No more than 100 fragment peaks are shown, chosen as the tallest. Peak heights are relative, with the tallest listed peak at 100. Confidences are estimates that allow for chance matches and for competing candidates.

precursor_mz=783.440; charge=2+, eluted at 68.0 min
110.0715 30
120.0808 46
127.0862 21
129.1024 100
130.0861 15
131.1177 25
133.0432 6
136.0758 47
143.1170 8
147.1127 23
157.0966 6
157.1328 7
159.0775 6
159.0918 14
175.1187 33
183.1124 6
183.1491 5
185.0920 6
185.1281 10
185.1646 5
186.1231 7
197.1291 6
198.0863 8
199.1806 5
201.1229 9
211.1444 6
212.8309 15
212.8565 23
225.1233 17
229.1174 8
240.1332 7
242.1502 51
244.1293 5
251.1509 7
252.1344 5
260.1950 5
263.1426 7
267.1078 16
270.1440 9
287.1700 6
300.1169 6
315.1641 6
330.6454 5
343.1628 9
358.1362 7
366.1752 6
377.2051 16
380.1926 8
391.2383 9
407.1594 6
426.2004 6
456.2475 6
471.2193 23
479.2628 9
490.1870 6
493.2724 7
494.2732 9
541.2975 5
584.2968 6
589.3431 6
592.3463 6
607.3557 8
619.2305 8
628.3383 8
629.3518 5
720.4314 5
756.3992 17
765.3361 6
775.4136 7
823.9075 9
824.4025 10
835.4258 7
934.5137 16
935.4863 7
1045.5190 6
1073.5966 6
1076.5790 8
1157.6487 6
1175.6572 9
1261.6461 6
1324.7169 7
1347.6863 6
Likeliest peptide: IQNDILIHEVKLM
Probability: 99%
Close rivals: nothing close
Modified residues: none | Molecular formula: C70H120N18O20S | Backbone bonds with an ion: 7 of 12 | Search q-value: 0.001 | Precursor neutral mass: 1564.865 Da | Stretches of unproven order: I1-Q2, N3-D4, H8-E9, L12-M13
Fragment assignments: 263.14 is y2, 391.24 is y3, 756.40 is y6, 1324.72 is y11, 242.15 is b2, 471.22 is b4, 584.30 is b5, 1076.58 is b9, 1175.66 is b10, 225.12 is b2-NH3, 1157.65 is b10-H2O, 110.07 is Imm-H

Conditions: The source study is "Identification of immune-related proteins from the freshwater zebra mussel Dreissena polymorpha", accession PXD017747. Source organism: Dreissena polymorpha. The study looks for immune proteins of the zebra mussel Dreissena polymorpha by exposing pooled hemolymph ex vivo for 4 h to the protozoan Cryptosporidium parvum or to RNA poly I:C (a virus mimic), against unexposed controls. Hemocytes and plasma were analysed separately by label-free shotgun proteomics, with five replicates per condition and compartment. Protease: trypsin. Instrument for these spectra: Q Exactive HF.